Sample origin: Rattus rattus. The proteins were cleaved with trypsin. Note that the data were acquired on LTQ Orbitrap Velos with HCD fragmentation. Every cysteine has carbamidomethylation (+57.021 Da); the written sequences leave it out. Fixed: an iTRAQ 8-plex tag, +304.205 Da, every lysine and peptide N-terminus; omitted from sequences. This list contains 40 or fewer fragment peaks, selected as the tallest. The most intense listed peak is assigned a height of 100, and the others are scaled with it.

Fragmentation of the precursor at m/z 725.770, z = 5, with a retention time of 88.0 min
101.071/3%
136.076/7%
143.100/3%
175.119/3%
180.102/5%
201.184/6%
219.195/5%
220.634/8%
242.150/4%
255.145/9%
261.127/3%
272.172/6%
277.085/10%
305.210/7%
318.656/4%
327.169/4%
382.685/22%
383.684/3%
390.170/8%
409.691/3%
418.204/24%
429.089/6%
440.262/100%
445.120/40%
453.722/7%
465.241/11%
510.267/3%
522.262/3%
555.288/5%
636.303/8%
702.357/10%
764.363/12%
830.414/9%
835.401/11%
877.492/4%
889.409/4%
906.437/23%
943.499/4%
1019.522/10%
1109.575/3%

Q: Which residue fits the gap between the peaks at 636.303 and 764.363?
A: A difference of 128.060 is observed; it matches glutamine (Q), residue mass 128.059.

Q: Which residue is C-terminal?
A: Arginine (R)

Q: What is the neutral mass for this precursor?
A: It comes to 3623.814 Da, via (m/z − 1.00728) × 5.

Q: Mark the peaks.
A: y4 (440.262), b6 (906.437), b4 (764.363), b1 (465.241), b5 (835.401), y6 (702.357), b7 (1019.522), int(M(ox)E) (277.085), y2-NH3 (255.145), y7 (830.414), b3 (636.303), int(IM(ox)E) (390.170), y4^2 (220.634), whole tag (305.210), Y immonium (136.076), y2 (272.172), y5 (555.288), b6-NH3 (889.409), int(LQ) (242.150), y8 (943.499), Q immonium (101.071), y1 (175.119), b2 (522.262), int(IM(ox)) (261.127)

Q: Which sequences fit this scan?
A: CGNQAAIM(ox)ELDDTLKYSFLQFDPAPR
Estimated confidence: 99%

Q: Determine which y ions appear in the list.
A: y1, y2, y4, y5, y6, y7 and y8.